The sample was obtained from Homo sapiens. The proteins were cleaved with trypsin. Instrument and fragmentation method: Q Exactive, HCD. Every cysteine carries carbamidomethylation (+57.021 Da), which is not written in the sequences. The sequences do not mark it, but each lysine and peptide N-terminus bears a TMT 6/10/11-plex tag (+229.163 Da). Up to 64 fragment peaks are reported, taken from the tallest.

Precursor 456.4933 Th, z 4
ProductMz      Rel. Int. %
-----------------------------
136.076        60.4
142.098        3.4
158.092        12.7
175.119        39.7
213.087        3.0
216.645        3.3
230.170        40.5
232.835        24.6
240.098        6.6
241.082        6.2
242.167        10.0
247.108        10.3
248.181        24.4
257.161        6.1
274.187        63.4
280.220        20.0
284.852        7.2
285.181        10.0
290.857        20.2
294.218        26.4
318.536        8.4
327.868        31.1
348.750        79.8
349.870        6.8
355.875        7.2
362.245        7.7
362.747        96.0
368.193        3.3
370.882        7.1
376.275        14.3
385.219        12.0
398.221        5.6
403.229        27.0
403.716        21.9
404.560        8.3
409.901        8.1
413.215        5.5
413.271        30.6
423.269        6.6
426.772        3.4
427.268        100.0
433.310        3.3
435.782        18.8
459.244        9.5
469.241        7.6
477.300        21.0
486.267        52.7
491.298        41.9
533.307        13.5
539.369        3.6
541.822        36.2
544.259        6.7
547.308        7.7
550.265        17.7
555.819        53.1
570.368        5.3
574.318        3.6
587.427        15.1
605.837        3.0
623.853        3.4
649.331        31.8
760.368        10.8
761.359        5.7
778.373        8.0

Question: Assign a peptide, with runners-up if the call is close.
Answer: KHEQEYM[Oxidation]EVR [very high]

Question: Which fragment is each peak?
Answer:
- 427.268: b(3)++
- 362.747: b(2)++
- 274.187: y(2)+
- 136.076: immonium Y
- 555.819: b(5)++
- 486.267: y(4)-CH4SO+
- 491.298: b(4)++
- 230.170: cleaved tag
- 175.119: y(1)+
- 649.331: y(5)-CH4SO+
- 327.868: b(4)+++
- 403.229: y(3)+
- 294.218: b(1)++
- 550.265: y(4)+
- 587.427: b(1)+
- 158.092: y(1)-NH3+
- 385.219: y(3)-H2O+
- 285.181: b(3)+++
- 242.167: b(2)+++
- 778.373: y(6)-CH4SO+
- 547.308: b(5)-NH3++
- 370.882: b(5)+++
- 257.161: y(2)-NH3+

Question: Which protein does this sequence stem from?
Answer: Transmembrane emp24 domain-containing protein 2 (TMED2, Q15363), residues 145 to 154.

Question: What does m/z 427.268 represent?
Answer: Assignment for m/z 427.268: b(3)++, i.e. the first 3 residues (KHE), charge 2+.

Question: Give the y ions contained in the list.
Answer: y1, y2, y3 and y4.

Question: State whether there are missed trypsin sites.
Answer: Count: 1. Location: after K1.